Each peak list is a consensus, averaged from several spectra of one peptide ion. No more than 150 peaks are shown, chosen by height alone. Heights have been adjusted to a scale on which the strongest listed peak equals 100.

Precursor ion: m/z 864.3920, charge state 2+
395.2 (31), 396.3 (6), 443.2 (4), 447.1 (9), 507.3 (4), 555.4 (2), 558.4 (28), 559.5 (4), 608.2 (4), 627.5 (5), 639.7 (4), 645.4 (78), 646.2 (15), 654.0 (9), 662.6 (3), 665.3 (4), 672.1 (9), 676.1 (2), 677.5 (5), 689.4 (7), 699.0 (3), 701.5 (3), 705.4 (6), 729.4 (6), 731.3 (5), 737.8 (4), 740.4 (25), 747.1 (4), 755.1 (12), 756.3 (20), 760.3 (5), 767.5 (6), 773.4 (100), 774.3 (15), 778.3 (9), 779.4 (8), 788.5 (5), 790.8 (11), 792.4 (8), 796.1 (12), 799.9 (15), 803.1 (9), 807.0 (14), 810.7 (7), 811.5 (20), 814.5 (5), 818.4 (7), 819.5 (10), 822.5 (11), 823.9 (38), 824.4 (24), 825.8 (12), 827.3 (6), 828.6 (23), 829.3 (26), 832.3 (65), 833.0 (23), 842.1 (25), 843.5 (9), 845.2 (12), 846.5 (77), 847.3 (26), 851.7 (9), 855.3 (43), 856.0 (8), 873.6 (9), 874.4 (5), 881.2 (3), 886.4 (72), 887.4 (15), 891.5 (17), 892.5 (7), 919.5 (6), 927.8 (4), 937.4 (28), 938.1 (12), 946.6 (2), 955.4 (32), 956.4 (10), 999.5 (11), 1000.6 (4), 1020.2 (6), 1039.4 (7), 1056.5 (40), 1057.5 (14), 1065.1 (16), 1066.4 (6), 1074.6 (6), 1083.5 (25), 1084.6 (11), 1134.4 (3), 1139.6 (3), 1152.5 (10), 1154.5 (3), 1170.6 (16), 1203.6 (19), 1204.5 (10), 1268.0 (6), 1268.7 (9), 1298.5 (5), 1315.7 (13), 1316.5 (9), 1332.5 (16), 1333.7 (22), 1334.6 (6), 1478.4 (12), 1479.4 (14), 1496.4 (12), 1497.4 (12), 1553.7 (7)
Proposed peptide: FTM(ox)EM(ox)GLIQSYYGR (0.99)
Formula: C76H114N18O24S2 | Protein: TPR repeat-containing protein C19B12.01 (SPAC19B12.01, O36033) | Taxon: Schizosaccharomyces pombe | Residues the ladder does not order: Y12-G13
Ions assigned:
395.2: y3
507.3: b4-H2O
558.4: y4
559.5: y4 isotope
645.4: y5
672.1: b5
729.4: b6
740.4: y12++
756.3: y6-NH3
773.4: y6
774.3: y6 isotope
790.8: y13++
824.4: b7-H2O
855.3: precursor-H2O++
886.4: y7
887.4: y7 isotope
937.4: b8-H2O
955.4: b8
956.4: b8 isotope
999.5: y8
1000.6: y8 isotope
1056.5: y9
1057.5: y9 isotope
1066.4: b9-NH3
1083.5: b9
1084.6: b9 isotope
1152.5: b10-H2O
1170.6: b10
1203.6: y10
1204.5: y10 isotope
1315.7: b11-H2O or y11-NH3
1332.5: y11
1333.7: b11
1334.6: b11 isotope
1553.7: b13

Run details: The sample was prepared from Schizosaccharomyces pombe. The spectra were recorded with CID fragmentation. MS2 resolution: low (0.5 m/z tolerance).